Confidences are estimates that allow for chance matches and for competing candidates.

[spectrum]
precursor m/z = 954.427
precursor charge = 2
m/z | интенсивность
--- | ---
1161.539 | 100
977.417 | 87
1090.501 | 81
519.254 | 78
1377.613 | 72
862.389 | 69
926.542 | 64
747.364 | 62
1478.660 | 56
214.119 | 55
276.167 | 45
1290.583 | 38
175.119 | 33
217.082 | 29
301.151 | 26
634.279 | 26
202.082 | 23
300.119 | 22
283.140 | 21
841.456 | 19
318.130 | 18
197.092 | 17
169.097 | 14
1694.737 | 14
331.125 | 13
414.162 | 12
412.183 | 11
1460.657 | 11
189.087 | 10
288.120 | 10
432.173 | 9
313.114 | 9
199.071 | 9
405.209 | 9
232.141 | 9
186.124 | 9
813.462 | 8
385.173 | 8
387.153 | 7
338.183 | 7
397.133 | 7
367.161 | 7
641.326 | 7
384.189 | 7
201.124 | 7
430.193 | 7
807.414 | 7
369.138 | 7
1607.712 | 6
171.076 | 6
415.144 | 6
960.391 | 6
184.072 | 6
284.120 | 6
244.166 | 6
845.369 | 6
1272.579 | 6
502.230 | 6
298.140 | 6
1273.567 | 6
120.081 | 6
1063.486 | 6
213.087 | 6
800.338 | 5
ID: VNSETSEALDDLDNETR
Probability correct: 99%
PTMs: none
Formula: C75H122N22O36
Explained intensity: 82%
Bonds covered: 15 of 16
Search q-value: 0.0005
Neutral mass: 1906.839 Da
Ions assigned: 1161.539 y10, 977.417 y8, 1090.501 y9, 519.254 y4, 1377.613 y12, 862.389 y7, 747.364 y6, 1478.660 y13, 214.119 b2, 276.167 y2, 1290.583 y11, 175.119 y1, 217.082 internal SE, 301.151 b3, 634.279 y5, 202.082 internal NS, 300.119 internal SET-H2O, 283.140 b3-H2O, 318.130 internal SET, 197.092 b2-NH3, 1694.737 y15, 331.125 internal NSE, 412.183 b4-H2O, 1460.657 y13-H2O, 189.087 internal TS, 288.120 internal SEA, 432.173 internal NSET, 313.114 internal NSE-H2O, 199.071 internal SE-H2O, 405.209 y3, 186.124 a2, 430.193 b4, 1607.712 y14, 171.076 internal TS-H2O, 960.391 y8-NH3, 184.072 internal NS-H2O, 845.369 y7-NH3, 1272.579 y11-H2O, 502.230 y4-NH3, 800.338 b8-H2O

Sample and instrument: The study's record names Spodoptera frugiperda and Trichoplusia ni. Recorded for this sample: strain: Sf21; material: cells; extract: tryptic peptides, high pH reversed-phase prefractionated; method: MaxQuant Andromeda peak list, HCD FTMS. Protease for the digest: trypsin. Multiply charged fragments may be listed at their singly charged m/z, since the data were charge-deconvoluted.